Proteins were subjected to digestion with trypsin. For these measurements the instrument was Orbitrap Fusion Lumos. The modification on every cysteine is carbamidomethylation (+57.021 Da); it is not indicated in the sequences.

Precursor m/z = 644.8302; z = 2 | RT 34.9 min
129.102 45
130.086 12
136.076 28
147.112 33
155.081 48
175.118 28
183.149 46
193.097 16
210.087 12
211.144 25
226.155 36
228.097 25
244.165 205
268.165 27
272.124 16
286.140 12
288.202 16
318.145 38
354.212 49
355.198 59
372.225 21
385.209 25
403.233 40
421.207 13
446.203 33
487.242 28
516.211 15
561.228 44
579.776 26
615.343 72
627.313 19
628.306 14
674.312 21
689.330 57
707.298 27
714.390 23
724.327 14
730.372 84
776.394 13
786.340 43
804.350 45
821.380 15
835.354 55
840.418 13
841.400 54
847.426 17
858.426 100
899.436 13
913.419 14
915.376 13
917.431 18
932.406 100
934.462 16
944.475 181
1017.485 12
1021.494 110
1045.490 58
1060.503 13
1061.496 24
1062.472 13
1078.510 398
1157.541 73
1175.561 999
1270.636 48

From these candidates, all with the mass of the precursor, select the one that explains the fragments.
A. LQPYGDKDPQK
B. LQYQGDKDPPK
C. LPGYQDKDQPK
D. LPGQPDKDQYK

Candidate C, LPGYQDKDQPK.

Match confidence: 99%
Annotated peaks: 129.102 -> y1-H2O; 130.086 -> y1-NH3; 136.076 -> Y immonium; 147.112 -> y1; 155.081 -> int(PG); 183.149 -> a2; 211.144 -> b2; 226.155 -> y2-H2O; 244.165 -> y2; 268.165 -> b3; 318.145 -> int(PGY); 354.212 -> y3-H2O; 355.198 -> y3-NH3; 372.225 -> y3; 421.207 -> y7-NH3^2; 446.203 -> int(PGYQ); 487.242 -> y4; 561.228 -> int(PGYQD); 579.776 -> y10-NH3^2; 615.343 -> y5; 674.312 -> b6; 730.372 -> y6; 840.418 -> y7-H2O; 841.400 -> y7-NH3; 858.426 -> y7; 917.431 -> b8; 1021.494 -> y8; 1045.490 -> b9; 1060.503 -> y9-H2O; 1061.496 -> y9-NH3; 1078.510 -> y9; 1157.541 -> y10-H2O; 1175.561 -> y10